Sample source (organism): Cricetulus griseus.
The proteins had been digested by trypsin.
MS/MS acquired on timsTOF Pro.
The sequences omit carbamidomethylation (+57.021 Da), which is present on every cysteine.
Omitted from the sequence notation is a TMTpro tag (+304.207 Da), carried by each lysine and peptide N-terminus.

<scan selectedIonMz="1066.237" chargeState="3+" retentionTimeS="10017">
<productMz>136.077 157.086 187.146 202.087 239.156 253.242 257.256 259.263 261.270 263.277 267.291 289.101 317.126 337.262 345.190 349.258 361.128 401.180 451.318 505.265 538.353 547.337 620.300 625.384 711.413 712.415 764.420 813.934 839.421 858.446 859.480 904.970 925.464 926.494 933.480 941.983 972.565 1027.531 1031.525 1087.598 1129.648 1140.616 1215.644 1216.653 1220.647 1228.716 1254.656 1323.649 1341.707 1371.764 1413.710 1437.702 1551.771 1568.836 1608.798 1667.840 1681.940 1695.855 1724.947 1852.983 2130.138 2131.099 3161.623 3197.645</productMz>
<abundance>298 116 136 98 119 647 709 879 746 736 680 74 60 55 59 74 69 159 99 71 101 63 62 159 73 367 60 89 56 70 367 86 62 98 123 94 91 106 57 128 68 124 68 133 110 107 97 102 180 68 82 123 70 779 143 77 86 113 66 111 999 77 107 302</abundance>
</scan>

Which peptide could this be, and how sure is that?
LEESYTLNSNLGSLGVQDLFSSSK
Assignment confidence: 99%

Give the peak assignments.
136.077: immonium Y; 451.318: y1; 538.353: y2; 547.337: b2; 625.384: y3; 712.415: y4; 859.480: y5; 926.494: b5; 972.565: y6; 1027.531: b6; 1087.598: y7; 1140.616: b7; 1215.644: y8; 1254.656: b8; 1323.649: b9-H2O; 1341.707: b9; 1371.764: y10; 1437.702: b10-H2O; 1551.771: b11-NH3; 1568.836: b11; 1608.798: b12-NH3; 1695.855: b13-NH3; 1724.947: y14-NH3

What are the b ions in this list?
b2, b5, b6, b7, b8, b9 and b11.

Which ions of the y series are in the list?
y1, y2, y3, y4, y5, y6, y7, y8 and y10.

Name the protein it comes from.
Leukocyte elastase inhibitor (Serpinb1, G3GWX6), residues 278 to 301.